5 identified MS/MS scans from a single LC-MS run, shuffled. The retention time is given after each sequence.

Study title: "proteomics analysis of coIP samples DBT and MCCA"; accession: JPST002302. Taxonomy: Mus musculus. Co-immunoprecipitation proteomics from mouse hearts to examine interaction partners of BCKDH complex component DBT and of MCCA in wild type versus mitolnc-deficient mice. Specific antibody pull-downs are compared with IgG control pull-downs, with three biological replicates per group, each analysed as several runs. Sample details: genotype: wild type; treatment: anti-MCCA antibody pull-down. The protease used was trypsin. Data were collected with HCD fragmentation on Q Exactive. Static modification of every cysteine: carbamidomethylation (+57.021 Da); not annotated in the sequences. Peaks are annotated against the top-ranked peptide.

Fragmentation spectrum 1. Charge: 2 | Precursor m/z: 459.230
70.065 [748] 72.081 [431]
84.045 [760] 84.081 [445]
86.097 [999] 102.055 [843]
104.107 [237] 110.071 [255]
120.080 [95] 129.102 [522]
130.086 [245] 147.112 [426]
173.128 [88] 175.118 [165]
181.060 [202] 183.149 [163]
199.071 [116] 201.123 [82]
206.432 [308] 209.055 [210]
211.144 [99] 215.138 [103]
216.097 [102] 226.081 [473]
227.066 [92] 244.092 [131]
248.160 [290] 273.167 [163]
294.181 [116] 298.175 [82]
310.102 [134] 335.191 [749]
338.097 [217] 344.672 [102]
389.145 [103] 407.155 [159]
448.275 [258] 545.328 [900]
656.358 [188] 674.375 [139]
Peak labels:
imm P	70.065
imm E-H2O	84.045
imm K-NH3	84.081
imm L/I	86.097
a1	102.055
y1-H2O	129.102
y1-NH3	130.086
y1	147.112
internal LS-CO	173.128
internal PL-CO	183.149
internal LS	201.123
internal PL	211.144
a2	216.097
b2-H2O	226.081
b2-NH3	227.066
b2	244.092
y2	248.160
y5^2	273.167
internal PLS	298.175
y3	335.191
y4	448.275
y5	545.328
y6-H2O	656.358
y6	674.375
Rank 1: ENEPLSTK
Conf.: 0.99
Other candidates: none in contention
RT: 7.1 min

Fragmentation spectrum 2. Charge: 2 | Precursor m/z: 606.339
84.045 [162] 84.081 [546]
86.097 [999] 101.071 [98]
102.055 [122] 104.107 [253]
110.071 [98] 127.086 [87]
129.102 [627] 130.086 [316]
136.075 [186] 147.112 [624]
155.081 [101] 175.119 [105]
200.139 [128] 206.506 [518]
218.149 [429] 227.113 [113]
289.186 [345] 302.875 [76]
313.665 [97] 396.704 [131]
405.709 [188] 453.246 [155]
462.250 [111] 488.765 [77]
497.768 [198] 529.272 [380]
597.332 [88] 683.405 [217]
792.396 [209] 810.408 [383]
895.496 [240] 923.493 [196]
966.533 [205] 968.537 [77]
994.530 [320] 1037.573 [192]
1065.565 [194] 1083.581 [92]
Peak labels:
imm K-NH3	84.081
imm L/I	86.097
y1-H2O	129.102
y1-NH3	130.086
y1	147.112
y2-H2O	200.139
y2	218.149
b2-NH3	227.113
y3	289.186
b6^2	313.665
b8-H2O^2	396.704
b8^2	405.709
b9-H2O^2	453.246
b9^2	462.250
b10-H2O^2	488.765
b10^2	497.768
b5	529.272
precursor-H2O^2	597.332
y7	683.405
b8-H2O	792.396
b8	810.408
a9	895.496
b9	923.493
a10	966.533
y10	968.537
b10	994.530
a11	1037.573
b11	1065.565
Rank 1: SRSPTPPSIAAK
Conf.: 0.99
Other candidates: none in contention
RT: 9.0 min

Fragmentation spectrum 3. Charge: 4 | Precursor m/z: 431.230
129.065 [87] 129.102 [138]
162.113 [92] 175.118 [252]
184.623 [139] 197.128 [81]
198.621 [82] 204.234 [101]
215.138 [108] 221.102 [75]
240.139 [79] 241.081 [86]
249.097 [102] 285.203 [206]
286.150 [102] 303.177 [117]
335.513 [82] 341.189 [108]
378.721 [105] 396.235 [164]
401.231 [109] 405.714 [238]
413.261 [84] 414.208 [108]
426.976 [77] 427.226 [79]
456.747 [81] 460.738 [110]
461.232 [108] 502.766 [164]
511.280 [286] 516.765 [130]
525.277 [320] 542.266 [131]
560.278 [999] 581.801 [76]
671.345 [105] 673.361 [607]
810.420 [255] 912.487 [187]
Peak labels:
y1	175.118
b3-NH3^2	198.621
b2	285.203
y2-NH3	286.150
y2	303.177
b3-NH3	396.235
y6^2	405.714
b3	413.261
y3-NH3	414.208
precursor-NH3^4	426.976
precursor-NH3^4+i	427.226
b7^2	456.747
y7-H2O^2	460.738
y7-NH3^2	461.232
b8-NH3^2	516.765
b8^2	525.277
y4-H2O	542.266
y4	560.278
y9-H2O^2	581.801
b5	671.345
y5	673.361
y6	810.420
b7	912.487
Rank 1: RKQEELQHLEQQR
Conf.: 0.99
Other candidates: none in contention
RT: 8.3 min

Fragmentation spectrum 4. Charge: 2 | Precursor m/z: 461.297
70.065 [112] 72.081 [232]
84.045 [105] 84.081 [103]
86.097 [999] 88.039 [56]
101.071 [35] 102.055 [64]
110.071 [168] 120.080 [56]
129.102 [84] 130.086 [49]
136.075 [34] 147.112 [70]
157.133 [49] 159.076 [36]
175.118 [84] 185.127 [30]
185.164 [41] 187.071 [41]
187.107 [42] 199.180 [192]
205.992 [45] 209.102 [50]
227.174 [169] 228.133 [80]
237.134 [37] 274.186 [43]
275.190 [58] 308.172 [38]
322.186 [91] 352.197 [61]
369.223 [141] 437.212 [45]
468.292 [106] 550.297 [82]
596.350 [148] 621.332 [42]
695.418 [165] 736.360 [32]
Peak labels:
imm P	70.065
imm V	72.081
imm Q-NH3	84.045
imm L/I	86.097
imm Q	101.071
y1	175.118
a2	199.180
b2	227.174
internal VQ	228.133
y3-NH3	352.197
y3	369.223
y4	468.292
y5	596.350
y6	695.418
Rank 1: ILVQVPPR
Conf.: 0.99
Other candidates: none in contention
RT: 16.1 min

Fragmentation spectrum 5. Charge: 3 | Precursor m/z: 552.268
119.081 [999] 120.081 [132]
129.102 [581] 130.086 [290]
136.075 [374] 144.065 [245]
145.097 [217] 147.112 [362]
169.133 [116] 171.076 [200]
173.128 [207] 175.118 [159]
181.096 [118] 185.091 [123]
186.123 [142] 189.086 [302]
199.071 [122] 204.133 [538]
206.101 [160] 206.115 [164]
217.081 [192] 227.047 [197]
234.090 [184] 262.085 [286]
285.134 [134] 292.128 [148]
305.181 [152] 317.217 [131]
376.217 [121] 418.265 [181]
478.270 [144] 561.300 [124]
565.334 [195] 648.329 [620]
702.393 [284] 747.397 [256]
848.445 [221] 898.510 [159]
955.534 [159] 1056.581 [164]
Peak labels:
y1-H2O	129.102
y1-NH3	130.086
imm Y	136.075
y1	147.112
a2	189.086
b2-H2O	199.071
b2	217.081
y3	305.181
y4	376.217
y6	561.300
y7	648.329
y8	747.397
y9	848.445
Rank 1: DTGEYQLTVSNAAGTK
Conf.: 0.99
Other candidates: none in contention
RT: 17.5 min